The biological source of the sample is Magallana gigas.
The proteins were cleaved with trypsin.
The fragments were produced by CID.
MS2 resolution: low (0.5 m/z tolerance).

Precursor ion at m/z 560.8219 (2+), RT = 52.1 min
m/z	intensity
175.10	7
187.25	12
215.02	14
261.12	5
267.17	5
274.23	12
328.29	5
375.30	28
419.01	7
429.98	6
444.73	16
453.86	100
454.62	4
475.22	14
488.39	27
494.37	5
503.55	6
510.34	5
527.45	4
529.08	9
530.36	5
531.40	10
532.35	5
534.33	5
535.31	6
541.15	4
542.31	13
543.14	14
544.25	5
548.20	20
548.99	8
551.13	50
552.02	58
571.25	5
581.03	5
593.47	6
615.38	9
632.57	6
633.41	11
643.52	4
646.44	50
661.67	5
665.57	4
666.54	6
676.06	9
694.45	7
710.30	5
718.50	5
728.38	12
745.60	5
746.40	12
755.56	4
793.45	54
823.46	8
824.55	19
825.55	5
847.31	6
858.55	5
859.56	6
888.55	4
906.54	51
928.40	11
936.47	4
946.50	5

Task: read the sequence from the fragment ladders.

The precursor at m/z 560.8219, charge 2+, has a neutral mass of 1119.629 Da.

y ladder, read from the C-terminal end, beginning with water plus a proton (19.018):
y1 175.10: +156.08 = R
y2 274.23: +99.13 = V
y3 375.30: +101.07 = T
y4 488.39: +113.09 = L/I
y6 646.44: +158.05 = tentatively A + S, or G + T, order unknown
y7 793.45: +147.01 = possibly F, or M(+15.99)
y8 906.54: +113.09 = L/I
Mass difference, last y ion to MH+: 214.10 = tentatively D + V, or L/I + T, order unknown

b series from the N-terminal end, starting value H+ (1.007):
b2 215.02: +214.01 = tentatively D + V, or L/I + T, order unknown
b3 328.29: +113.27 = L/I
b4 475.22: +146.93 = possibly F, or M(+15.99)
b6 633.41: +158.19 = tentatively A + S, or G + T, order unknown
b7 746.40: +112.99 = L/I
b9 946.50: +200.10 = tentatively A + E, or C + P, or L/I + S, or T + V, order unknown
From: last b ion; to: whole peptide (MH+ - H2O); difference: 156.13 = R

Sequence with mass gaps: [gap 214.01]L[gap 146.93][gap 158.19]LTVR. L stands for leucine or isoleucine, which have the same mass.

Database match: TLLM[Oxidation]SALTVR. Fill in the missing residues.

Gap 214.01 -> TL (214.132)
Gap 146.93 -> M[Oxidation] (147.035)
Gap 158.19 -> SA (158.069)
Its calculated mass is 1119.632 Da, and the precursor gives 1119.629.

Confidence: 99%
Fragment assignments: 175.10 is y1, 187.25 is a2, 215.02 is b2, 274.23 is y2, 328.29 is b3, 375.30 is y3, 453.86 is y8++, 475.22 is b4, 488.39 is y4, 510.34 is y9++, 534.33 is a5, 542.31 is y5-NH3, 552.02 is prec-H2O++, 615.38 is b6-H2O, 633.41 is b6, 646.44 is y6, 728.38 is b7-H2O, 746.40 is b7, 793.45 is y7, 888.55 is y8-H2O, 906.54 is y8, 946.50 is b9